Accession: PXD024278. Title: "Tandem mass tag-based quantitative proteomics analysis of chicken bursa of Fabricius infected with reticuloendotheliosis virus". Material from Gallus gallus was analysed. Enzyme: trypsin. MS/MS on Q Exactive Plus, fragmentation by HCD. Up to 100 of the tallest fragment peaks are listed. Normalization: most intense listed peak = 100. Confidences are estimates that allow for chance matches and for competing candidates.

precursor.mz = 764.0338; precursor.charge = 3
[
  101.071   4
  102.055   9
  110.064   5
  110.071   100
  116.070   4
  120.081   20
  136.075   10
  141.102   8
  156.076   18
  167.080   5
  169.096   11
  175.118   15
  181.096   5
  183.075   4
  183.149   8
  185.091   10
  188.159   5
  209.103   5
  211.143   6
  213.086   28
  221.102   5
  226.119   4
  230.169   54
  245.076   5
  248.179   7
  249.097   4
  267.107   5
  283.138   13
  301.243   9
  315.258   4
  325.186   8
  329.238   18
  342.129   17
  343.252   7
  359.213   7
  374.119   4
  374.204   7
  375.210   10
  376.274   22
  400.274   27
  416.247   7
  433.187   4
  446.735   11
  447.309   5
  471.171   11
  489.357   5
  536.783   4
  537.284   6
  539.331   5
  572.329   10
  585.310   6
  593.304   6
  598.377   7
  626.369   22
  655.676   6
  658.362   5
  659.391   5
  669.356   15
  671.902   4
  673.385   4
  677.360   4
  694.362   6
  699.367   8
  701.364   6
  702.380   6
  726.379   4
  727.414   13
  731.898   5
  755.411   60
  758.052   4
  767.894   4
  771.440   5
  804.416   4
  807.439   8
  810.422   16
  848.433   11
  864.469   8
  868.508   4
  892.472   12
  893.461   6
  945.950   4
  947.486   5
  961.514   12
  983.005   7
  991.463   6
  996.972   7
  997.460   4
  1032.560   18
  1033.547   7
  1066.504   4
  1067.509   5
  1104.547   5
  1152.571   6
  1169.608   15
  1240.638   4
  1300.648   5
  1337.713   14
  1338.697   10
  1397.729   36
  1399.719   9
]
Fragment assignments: {"y1 +R": 175.12, "y4 +HFI": 572.33, "y5 +E": 701.36, "y6 +F": 848.43, "y7 +L": 961.51, "y8 +A": 1032.56, "y9 +H": 1169.61, "y9++": 585.31, "y10 +A": 1240.64, "y11 +P": 1337.71, "y11++": 669.36, "y12++ +N": 726.38, "y14++ +PA": 810.42, "y17++ +DEE": 996.97, "y9-NH3": 1152.57, "b2-H2O": 183.08, "a1": 102.06, "int. PAN": 283.14, "int. PDE": 342.13, "int. DEE": 374.12, "int. PDEE": 471.17, "Imm-H": 110.07, "Imm-F": 120.08}
Best hit: [Acetyl]-SAPDEEPANPAHALFEHFIR (very high, 99%)
Chemical formula: C103H148N28O32; Theoretical neutral mass: 2289.0814 Da; Intensity explained: 32%; Bond coverage: 12 of 19; Taxon: Gallus gallus; Order not shown by the fragments: S1-P3, D4-E6, P7-A8, H17-I19